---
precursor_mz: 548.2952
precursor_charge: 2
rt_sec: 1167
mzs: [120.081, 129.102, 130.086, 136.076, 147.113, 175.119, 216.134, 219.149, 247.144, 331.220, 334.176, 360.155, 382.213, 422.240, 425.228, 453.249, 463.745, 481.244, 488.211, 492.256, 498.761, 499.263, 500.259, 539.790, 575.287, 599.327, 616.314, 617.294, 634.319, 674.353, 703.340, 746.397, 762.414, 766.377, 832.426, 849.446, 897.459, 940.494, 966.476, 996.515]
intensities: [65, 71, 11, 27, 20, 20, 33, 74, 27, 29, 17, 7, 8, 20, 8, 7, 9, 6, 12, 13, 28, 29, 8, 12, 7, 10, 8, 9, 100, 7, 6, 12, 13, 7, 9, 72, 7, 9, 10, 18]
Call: VFSKPDFQK
Confidence in the match: confident
Lower-ranked matches: none
Elemental formula: C52H78N12O14; Bond coverage: 6 of 8; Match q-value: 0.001; Measured neutral mass: 1094.576 Da; Cleavage: one end was not made by the enzyme; Stretches of unproven order: P5-D6, F7-Q8
Matched peaks:
y5 634.319
a2 219.149
y7 849.446
y1-H2O 129.102
immonium F 120.081
int SK 216.134
y8 2+ 13C 499.263
y8 2+ 498.761
b2 247.144
y3 422.240
y1 147.113
y8 996.515
b3 334.176
y6 762.414
int PDFQ 488.211
y1-NH3 130.086
y5-NH3 617.294
y7-NH3 832.426
y7 2+ 425.228
y5-H2O 616.314
b6 674.353
int PDF 360.155

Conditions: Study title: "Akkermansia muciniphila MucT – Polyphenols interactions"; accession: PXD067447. Sample source (organism): Akkermansia muciniphila ATCC BAA-835. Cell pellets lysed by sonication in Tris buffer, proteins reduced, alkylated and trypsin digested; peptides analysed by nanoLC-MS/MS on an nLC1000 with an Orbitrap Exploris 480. Enzyme: trypsin. Instrument used: Orbitrap Exploris 480. Fragmentation used: HCD.